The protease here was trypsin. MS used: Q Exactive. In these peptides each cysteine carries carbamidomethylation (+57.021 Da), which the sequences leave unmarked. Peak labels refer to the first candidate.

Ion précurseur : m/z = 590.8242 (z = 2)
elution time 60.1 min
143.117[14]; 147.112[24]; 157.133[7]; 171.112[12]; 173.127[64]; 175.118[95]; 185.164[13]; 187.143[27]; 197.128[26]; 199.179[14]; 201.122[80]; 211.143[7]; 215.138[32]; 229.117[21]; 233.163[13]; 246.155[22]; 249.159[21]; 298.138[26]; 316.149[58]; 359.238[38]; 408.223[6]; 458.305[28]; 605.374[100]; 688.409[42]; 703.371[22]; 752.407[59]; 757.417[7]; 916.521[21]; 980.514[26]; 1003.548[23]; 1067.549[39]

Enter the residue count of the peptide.
10 residues.

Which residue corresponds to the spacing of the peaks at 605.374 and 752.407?
The step is 147.033; methionine (M) with oxidation has residue mass 147.035 and matches it.

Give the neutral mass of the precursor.
(m/z − 1.00728) × 2 = 1179.634 Da.

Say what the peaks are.
175.118 y1 +R, 246.155 y2 +A, 359.238 y3 +L, 458.305 y4 +V, 605.374 y5 +F, 752.407 y6 +M[Oxidation], 980.514 y8 +DL, 1067.549 y9 +S, 201.122 b2 +LS, 316.149 b3 +D, 688.409 y6-CH4SO, 916.521 y8-CH4SO, 1003.548 y9-CH4SO, 298.138 b3-H2O, 173.127 a2, 229.117 DL internal

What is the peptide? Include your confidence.
LSDLM[Oxidation]FVLAR, almost certain